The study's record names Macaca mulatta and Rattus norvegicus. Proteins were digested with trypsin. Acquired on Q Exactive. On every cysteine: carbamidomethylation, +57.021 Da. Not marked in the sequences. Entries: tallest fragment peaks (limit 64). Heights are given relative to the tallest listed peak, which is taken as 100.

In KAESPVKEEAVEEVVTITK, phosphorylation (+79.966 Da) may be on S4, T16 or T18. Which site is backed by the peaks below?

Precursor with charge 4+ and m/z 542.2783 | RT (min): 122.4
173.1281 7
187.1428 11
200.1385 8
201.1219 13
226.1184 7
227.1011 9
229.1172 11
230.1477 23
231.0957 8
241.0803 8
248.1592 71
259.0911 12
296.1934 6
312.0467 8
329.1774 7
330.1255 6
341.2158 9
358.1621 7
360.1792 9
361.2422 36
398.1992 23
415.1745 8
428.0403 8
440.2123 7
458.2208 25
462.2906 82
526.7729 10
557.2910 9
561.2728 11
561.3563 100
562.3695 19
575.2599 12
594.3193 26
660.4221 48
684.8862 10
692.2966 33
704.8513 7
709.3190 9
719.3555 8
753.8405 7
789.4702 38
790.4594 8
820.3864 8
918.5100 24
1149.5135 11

A fit to y4+ at 462.2906, y5+ at 561.3563 and y6+ at 660.4221 is obtained with S4 and not with T16. Take y2+ at 248.1592, y4+ at 462.2906 and y5+ at 561.3563: this evidence fits S4 and not T18. Site assignment: S4 (KAES[Phospho]PVKEEAVEEVVTITK).

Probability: 99%
Peaks accounted for:
248.1592	y2+
361.2422	y3+
462.2906	y4+
561.3563	y5+
660.4221	y6+
789.4702	y7+
918.5100	y8+
200.1385	b2+
329.1774	b3+
692.2966	b6+
820.3864	b7+
1149.5135	b10+
575.2599	b10++
753.8405	b13++
230.1477	y2-H2O+
398.1992	b4-H3PO4+
594.3193	b6-H3PO4+
704.8513	b13-H3PO4++
173.1281	int(VT-CO)
201.1219	int(VT)
229.1172	int(VE)
231.0957	int(EE-CO)
241.0803	int(EE-H2O)
259.0911	int(EE)
330.1255	int(EEA)
458.2208	int(KEEA)